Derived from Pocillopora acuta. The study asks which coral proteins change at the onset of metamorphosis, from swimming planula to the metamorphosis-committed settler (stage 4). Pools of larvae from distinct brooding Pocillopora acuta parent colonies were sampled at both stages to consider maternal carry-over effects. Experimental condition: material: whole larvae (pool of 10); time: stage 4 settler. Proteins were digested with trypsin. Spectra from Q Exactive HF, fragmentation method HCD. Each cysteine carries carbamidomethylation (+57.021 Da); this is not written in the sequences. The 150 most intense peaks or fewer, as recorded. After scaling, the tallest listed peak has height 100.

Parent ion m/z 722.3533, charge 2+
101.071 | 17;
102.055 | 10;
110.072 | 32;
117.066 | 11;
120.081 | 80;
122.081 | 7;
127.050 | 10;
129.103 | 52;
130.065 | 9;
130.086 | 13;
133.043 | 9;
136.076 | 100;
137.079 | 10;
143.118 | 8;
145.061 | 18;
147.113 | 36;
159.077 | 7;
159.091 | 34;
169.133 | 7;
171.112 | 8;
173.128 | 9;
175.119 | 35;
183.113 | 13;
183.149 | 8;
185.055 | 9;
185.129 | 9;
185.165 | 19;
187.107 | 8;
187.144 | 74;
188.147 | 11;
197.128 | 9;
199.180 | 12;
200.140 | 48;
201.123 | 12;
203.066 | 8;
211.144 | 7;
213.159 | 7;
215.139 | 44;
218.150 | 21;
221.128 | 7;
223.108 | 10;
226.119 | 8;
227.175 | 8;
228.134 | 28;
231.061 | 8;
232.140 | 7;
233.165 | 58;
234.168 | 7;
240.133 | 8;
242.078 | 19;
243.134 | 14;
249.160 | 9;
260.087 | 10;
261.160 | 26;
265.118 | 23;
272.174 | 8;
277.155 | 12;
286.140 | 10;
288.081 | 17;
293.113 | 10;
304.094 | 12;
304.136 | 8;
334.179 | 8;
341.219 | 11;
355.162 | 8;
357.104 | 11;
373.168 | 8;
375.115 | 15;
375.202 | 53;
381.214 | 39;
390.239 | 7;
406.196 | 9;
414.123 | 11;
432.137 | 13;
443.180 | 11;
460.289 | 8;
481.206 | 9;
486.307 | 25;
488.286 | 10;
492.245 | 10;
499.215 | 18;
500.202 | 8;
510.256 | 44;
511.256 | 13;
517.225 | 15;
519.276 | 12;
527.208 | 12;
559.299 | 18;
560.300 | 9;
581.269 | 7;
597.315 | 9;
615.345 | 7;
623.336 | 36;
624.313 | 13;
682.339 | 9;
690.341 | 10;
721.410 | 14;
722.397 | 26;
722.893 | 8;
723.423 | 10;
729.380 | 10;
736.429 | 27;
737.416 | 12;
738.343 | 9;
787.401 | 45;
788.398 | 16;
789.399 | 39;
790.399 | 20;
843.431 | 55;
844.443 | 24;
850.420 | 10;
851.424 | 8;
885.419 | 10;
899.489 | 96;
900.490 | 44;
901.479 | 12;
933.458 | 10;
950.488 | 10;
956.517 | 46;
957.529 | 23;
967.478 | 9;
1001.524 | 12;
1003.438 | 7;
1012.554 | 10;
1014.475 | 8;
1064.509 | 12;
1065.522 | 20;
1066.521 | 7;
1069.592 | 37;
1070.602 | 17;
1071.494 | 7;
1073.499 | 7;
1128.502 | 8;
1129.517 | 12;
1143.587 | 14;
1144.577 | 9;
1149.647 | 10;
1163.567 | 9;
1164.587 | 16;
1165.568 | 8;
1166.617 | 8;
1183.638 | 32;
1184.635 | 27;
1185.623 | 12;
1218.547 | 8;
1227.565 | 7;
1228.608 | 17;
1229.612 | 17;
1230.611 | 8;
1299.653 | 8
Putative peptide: GSDDGIYLIEYAK (99%)
Elemental formula: C65H98N14O23
Fragment ions:
mz,ion
102.055,imm E
117.066,a2
127.050,b2-H2O
129.103,y1-H2O
130.086,y1-NH3
136.076,imm Y
137.079,imm Y 13C
145.061,b2
147.113,y1
200.140,y2-H2O
201.123,y2-NH3
218.150,y2
242.078,b3-H2O
260.087,b3
286.140,internal-DGI
288.081,internal-DDG
334.179,internal-GIY
357.104,b4-H2O
375.115,b4
381.214,y3
390.239,internal-IYL
406.196,internal-IEY
414.123,b5-H2O
432.137,b5
492.245,y4-H2O
510.256,y4
511.256,y4 13C
527.208,b6-H2O
623.336,y5
736.429,y6
899.489,y7
900.490,y7 13C
1069.592,y9
1070.602,y9 13C
1166.617,y10-H2O
1299.653,y11